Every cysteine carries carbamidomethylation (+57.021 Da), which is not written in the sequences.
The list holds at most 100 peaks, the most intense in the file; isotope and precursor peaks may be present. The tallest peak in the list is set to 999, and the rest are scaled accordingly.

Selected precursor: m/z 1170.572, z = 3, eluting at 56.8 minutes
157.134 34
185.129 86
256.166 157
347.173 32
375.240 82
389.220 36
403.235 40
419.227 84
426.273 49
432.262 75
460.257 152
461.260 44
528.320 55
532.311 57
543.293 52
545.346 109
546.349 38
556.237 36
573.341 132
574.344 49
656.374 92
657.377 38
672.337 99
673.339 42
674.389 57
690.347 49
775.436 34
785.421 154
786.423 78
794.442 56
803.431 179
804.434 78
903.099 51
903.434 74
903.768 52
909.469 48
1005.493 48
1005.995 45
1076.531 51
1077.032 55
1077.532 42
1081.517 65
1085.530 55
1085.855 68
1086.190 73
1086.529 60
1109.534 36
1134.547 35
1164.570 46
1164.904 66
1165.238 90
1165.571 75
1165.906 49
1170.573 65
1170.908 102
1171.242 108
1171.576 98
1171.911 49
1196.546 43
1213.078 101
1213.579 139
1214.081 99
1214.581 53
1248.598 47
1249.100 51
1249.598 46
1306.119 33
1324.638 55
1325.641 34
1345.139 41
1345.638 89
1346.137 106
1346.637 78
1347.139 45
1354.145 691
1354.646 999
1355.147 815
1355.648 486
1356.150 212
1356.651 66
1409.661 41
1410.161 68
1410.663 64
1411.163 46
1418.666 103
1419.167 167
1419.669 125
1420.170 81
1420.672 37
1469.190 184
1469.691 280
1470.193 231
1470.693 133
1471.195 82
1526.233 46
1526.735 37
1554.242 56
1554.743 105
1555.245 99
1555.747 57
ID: LAAFGLTEPNAGTDAAGQQTTAVKDGDDYVINGTK (0.99)
PTMs: none; Elemental formula: C150H237N41O56; Calculated monoisotopic mass: 3508.6958 Da; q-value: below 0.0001
Marked peaks: 157.134 a2, 185.129 b2, 256.166 b3, 347.173 AAFG internal, 375.240 a4, 389.220 AFGL internal, 403.235 b4, 419.227 y4, 432.262 a5, 460.257 b5, 461.260 b5 iso1, 532.311 y5, 545.346 a6, 546.349 a6 iso1, 556.237 PNAGTD internal, 573.341 b6, 574.344 b6 iso1, 656.374 b7-H2O, 657.377 b7-H2O iso1, 674.389 b7, 775.436 a8, 785.421 b8-H2O, 786.423 b8-H2O iso1, 794.442 y7, 803.431 b8, 804.434 b8 iso1, 909.469 y8, 1005.493 y19++, 1005.995 y19++ iso1, 1076.531 y21++, 1077.032 y21++ iso1, 1077.532 y21++ iso2, 1081.517 y10, 1164.570 precursor-H2O+++, 1164.904 precursor-H2O+++ iso1, 1165.238 precursor-H2O+++ iso2, 1165.571 precursor-H2O+++ iso3, 1170.573 precursor+++, 1170.908 precursor+++ iso1, 1171.242 precursor+++ iso2, 1171.576 precursor+++ iso3, 1196.546 y11, 1213.078 y24++, 1213.579 y24++ iso1, 1214.081 y24++ iso2, 1214.581 y24++ iso3, 1248.598 y25++, 1249.100 y25++ iso1, 1249.598 y25++ iso2, 1324.638 y12, 1325.641 y12 iso1, 1345.139 y27-H2O++, 1345.638 y27-NH3++, 1346.137 y27-NH3++ iso1, 1346.637 y27-NH3++ iso2, 1347.139 y27-NH3++ iso3, 1354.145 y27++, 1354.646 y27++ iso1, 1355.147 y27++ iso2, 1355.648 y27++ iso3, 1409.661 y28-H2O++, 1410.161 y28-H2O++ iso1, 1410.663 y28-H2O++ iso2, 1411.163 y28-H2O++ iso3, 1418.666 y28++, 1419.167 y28++ iso1, 1419.669 y28++ iso2, 1420.170 y28++ iso3, 1469.190 y29++, 1469.691 y29++ iso1, 1470.193 y29++ iso2, 1470.693 y29++ iso3, 1554.242 y31++, 1554.743 y31++ iso1, 1555.245 y31++ iso2, 1555.747 y31++ iso3

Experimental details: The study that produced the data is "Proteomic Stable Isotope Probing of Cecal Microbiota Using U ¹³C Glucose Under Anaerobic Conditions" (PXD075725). Sample details: organism: mouse cecal microbiota; treatment: 100% U-13C glucose labelling; medium: deoxygenated M9 medium with 0.3 g/L sodium thioglycolate; setting: anaerobic incubation. The peptides result from digestion with trypsin. Instrument: Orbitrap Fusion Lumos; fragmentation: HCD.